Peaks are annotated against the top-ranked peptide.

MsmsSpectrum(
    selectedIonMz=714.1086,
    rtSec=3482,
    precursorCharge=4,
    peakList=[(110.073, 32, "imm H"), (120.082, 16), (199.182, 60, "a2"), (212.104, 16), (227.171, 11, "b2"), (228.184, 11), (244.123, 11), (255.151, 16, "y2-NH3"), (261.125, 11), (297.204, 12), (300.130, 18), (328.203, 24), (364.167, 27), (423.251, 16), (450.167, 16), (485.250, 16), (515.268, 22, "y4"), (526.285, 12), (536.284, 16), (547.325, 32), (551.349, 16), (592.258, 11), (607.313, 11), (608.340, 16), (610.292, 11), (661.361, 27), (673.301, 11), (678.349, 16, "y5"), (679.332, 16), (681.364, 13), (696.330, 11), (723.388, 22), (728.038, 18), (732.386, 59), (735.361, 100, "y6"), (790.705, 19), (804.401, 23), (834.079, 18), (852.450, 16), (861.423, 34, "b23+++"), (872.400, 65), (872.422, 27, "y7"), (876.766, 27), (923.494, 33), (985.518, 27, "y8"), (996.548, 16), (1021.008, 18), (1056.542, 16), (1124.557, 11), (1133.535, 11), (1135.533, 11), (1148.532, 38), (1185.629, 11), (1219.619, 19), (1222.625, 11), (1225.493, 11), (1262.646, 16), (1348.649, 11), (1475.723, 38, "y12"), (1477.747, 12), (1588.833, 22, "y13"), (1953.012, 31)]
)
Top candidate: ILEEGMAASPEHIDVIYLHGYGWPR (high, 90%)
Modified residues: none | Calculated monoisotopic mass: 2852.3956 Da | Error: +3.4 ppm | Backbone bonds with an ion: 9 of 24 | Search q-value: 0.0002 | Taxon: Mus musculus | Measured neutral mass: 2852.405 Da | Stretches of unproven order: E3-H12, D14-Y17, G22-W23, P24-R25

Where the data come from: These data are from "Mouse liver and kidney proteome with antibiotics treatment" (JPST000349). The biological material was derived from Mus musculus. The study asks how dysbiosis (altered gut flora, for example after antibiotic treatment) changes protein levels in mouse liver and kidney, focusing on drug-metabolizing enzymes and transporters relevant to pharmacokinetics. The sample: material: kidney. The protease here was trypsin. Measurements were performed with TripleTOF 5600 as the instrument.